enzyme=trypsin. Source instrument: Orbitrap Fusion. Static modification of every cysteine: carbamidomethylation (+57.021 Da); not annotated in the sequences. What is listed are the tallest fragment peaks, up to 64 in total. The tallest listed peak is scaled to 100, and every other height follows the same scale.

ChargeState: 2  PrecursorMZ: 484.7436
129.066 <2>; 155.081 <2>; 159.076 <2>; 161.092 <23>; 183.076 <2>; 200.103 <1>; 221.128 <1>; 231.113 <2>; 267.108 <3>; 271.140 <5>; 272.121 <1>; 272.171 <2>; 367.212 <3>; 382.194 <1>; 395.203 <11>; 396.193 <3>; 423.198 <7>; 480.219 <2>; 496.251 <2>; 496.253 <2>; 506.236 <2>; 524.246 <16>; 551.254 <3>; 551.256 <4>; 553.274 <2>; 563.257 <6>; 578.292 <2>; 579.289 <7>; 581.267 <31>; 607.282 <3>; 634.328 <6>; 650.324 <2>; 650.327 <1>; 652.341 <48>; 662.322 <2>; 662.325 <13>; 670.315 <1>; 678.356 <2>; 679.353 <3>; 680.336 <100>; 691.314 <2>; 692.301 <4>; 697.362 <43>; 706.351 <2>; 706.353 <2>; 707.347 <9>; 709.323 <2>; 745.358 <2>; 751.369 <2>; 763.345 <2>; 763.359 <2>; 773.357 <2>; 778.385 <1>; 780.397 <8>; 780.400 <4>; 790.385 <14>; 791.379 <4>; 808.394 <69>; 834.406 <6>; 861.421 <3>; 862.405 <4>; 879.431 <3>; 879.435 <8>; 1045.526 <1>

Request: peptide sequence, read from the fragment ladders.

Precursor record: m/z 484.7436 | charge 2+ | neutral mass 967.473 Da.

Stepping through the b ions from the N-terminus, beginning from a proton (1.007):
b2 159.076: +158.069 = a gap that could be A + S, or G + T
b4 395.203: +236.127 = a gap that could be H + V
b5 524.246: +129.043 = E
b6 581.267: +57.021 = G
b7 680.336: +99.069 = V
b8 808.394: +128.058 = Q
b9 879.431: +71.037 = A
(MH+ - H2O) less the final b ion: 71.04 = A

These steps get as far as [158.069][236.127]EGVQAA, leaving the gaps open.

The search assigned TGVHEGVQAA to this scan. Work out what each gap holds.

158.069 = TG (calculated 158.069)
236.127 = VH (calculated 236.127)
Its calculated mass is 967.472 Da, and the precursor gives 967.473.

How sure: 99%
Interpreted peaks: 680.336 b(7)+; 808.394 b(8)+; 652.341 a(7)+; 581.267 b(6)+; 161.092 y(2)+; 524.246 b(5)+; 790.385 b(8)-H2O+; 662.325 b(7)-H2O+; 395.203 b(4)+; 423.198 internal GVHE; 563.257 b(6)-H2O+; 271.140 y(3)-H2O+; 862.405 b(9)-NH3+; 780.400 a(8)+; 267.108 internal HE; 861.421 b(9)-H2O+; 879.431 b(9)+; 367.212 a(4)+; 553.274 a(6)+; 159.076 b(2)+; 506.236 b(5)-H2O+; 496.251 a(5)+; 272.121 y(3)-NH3+; 200.103 internal QA